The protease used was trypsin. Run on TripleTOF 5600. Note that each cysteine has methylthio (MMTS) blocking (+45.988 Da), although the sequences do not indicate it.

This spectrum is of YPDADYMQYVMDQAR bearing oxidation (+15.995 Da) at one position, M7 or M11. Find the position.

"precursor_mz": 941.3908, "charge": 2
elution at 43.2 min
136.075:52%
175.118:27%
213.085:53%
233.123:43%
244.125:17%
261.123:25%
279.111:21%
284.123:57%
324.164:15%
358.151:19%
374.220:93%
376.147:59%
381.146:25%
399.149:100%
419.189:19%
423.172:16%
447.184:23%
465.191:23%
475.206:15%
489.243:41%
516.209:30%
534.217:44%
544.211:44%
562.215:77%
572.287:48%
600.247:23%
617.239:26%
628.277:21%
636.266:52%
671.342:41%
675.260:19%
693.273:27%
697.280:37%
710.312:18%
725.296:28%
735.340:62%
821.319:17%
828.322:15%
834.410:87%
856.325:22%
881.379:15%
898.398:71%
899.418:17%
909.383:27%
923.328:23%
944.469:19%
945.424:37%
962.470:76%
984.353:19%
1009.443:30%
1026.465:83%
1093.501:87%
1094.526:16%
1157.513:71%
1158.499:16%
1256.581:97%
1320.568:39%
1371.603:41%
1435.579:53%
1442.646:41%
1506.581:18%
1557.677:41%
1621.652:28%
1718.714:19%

site: M11 | peptide: YPDADYMQYVM(+15.99)DQAR. Putting the modification on M11 matches y6 at 735.340, y7 at 898.398 and y8 at 1026.465; putting it on M7 does not.

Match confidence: 99%
Peak annotations:
y1	175.12
y3	374.22
y4	489.24
y5	636.27
y6	735.34
y7	898.40
y8	1026.47
y9	1157.51
y10	1320.57
y11	1435.58
y13	1621.65
y14	1718.71
b2	261.12
b3	376.15
b4	447.18
b5	562.22
b7	856.33
y6-CH4SO	671.34
y7-CH4SO	834.41
y7-NH3	881.38
y8-CH4SO	962.47
y8-NH3	1009.44
y9-CH4SO	1093.50
y11-CH4SO	1371.60
b5-H2O	544.21
a4	419.19
a5	534.22
a7	828.32
internal PDA	284.12
internal PDAD	399.15
Y immonium	136.08